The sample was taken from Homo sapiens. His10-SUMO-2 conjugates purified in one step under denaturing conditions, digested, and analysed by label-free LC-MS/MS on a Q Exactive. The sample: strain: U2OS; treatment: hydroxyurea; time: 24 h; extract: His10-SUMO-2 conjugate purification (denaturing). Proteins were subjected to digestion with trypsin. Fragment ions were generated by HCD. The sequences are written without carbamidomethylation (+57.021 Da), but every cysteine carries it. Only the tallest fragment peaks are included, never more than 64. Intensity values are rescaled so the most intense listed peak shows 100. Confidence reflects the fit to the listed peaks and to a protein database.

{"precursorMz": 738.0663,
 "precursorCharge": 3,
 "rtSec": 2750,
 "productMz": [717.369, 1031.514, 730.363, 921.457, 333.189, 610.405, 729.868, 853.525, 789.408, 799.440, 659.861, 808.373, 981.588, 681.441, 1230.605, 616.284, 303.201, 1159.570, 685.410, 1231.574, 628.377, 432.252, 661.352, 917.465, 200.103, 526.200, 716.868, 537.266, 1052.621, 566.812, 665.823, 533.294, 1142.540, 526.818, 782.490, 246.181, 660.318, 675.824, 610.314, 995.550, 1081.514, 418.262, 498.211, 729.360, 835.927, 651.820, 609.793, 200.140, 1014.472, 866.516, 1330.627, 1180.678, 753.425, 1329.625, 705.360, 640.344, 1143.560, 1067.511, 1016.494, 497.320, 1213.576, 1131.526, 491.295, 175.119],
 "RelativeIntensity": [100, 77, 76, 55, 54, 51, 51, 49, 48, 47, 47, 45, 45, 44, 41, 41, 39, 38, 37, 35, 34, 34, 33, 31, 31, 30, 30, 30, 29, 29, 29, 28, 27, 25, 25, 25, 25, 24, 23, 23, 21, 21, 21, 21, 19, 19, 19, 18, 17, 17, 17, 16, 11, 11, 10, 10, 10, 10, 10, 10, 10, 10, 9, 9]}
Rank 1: LRNLIATAQAQNQQQTEGVK at M+1
Probability: 0.90
Calculated monoisotopic mass: 2210.1767 Da
Taxon: Homo sapiens
Residues whose order the peaks leave open: L1-L4, T16-E17, V19-K20
Peak assignments:
y2	246.18
y3	303.20
y5	533.29
y6	661.35
y7	789.41
y8	917.47
y9	1031.51
y10	1159.57
y11	1230.61
b4	497.32
b5	610.41
b6	681.44
b7	782.49
b8	853.53
b9	981.59
b9^2	491.30
b10	1052.62
b10^2	526.82
b11	1180.68
y10-NH3	1142.54
y11-NH3	1213.58
b8-H2O^2	418.26